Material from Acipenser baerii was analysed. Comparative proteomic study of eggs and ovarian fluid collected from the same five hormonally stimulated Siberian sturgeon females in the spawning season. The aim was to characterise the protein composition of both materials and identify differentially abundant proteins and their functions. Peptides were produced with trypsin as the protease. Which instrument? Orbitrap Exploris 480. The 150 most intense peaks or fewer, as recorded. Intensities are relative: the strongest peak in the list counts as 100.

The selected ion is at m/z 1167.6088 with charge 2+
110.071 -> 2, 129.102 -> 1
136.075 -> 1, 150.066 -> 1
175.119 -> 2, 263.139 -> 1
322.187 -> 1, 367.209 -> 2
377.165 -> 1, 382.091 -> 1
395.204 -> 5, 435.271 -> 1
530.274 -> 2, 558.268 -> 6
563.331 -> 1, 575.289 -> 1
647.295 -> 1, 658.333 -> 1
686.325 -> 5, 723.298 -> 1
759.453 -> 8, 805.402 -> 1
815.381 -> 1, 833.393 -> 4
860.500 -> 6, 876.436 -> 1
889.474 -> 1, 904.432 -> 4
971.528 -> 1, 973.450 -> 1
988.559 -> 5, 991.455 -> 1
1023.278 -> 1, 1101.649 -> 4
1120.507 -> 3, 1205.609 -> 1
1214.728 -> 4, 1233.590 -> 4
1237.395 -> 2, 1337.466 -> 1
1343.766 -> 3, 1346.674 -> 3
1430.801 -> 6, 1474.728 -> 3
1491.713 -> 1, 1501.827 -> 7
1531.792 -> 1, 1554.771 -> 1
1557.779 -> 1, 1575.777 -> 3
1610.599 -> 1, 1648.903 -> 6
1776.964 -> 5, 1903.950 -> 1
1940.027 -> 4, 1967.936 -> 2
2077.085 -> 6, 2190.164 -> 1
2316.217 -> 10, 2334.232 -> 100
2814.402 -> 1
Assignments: y1 +R 175.119; y2 +F 322.187; y3 +L 435.271; y4 +Q 563.331; y6 +PV 759.453; y7 +T 860.500; y8 +Q 988.559; y9 +L 1101.649; y10 +L 1214.728; y11 +E 1343.766; y12 +S 1430.801; y13 +A 1501.827; y14 +F 1648.903; y15 +Q 1776.964; y16 +Y 1940.027; y17 +H 2077.085; y18 +L 2190.164; b4 395.204; b5 +Y 558.268; b6 +Q 686.325; b7 +F 833.393; b8 +A 904.432; b9 +S 991.455; b10 +E 1120.507; b11 +L 1233.590; b12 +L 1346.674; b13 +Q 1474.728; b14 +T 1575.777; y8-NH3 971.528; b7-H2O 815.381; b9-H2O 973.450; b14-H2O 1557.779; a4 367.209; a5 530.274; a6 658.333; a7 805.402; a8 876.436; precursor 2334.232; H immonium 110.071; Y immonium 136.075
Matches:
1) GSLHYQFASELLQTPVQLFR (90%)
Mods: none | Elemental formula: C108H164N28O30 | Precursor mass error: -5.9 ppm | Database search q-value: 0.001 | Observed mass: 2333.203 Da | Residues the ladder does not order: G1-S2, P15-V16